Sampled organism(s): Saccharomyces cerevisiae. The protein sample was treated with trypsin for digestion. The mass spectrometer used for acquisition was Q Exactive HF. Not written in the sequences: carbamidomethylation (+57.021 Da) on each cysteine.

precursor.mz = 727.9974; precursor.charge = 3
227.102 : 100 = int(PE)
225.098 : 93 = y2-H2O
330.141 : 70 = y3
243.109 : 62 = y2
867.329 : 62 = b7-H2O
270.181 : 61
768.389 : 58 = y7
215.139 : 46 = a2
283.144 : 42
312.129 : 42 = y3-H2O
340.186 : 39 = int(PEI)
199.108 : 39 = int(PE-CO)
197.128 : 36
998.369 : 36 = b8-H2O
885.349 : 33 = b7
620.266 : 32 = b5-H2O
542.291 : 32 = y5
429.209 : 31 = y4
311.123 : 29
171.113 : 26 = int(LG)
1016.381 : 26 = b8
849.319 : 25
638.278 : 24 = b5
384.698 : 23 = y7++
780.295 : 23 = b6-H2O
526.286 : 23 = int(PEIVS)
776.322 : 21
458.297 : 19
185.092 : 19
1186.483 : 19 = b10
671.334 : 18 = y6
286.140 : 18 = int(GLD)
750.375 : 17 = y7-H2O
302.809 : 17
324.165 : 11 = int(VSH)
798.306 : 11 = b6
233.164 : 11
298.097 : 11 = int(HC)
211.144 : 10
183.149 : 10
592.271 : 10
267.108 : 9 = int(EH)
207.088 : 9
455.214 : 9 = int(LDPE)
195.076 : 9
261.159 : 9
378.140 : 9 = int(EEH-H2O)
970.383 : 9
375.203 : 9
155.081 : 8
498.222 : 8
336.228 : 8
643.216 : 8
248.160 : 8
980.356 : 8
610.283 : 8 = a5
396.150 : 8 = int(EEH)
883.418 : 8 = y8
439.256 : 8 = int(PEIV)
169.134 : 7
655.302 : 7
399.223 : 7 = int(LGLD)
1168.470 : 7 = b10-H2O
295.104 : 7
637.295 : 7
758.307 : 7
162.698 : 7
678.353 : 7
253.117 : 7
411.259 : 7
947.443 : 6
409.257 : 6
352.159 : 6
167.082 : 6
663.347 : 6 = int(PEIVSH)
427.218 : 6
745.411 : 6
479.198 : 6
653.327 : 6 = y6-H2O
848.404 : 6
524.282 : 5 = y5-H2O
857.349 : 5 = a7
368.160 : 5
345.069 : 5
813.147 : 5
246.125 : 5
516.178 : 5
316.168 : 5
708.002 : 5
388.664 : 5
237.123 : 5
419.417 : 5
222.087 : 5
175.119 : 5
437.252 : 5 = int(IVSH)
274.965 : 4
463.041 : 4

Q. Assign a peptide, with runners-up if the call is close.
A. EIEEHCSMLGLDPEIVSHS (confident, 99%)

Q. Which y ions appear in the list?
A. y2, y3, y4, y5, y6, y7 and y8.

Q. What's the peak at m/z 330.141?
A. Ion: y3. m/z: 330.141. Corresponds to the last 3 residues (SHS), charge 1+.

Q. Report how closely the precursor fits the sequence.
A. The theoretical value, m/z 727.9979, yields a relative error of -0.7 ppm.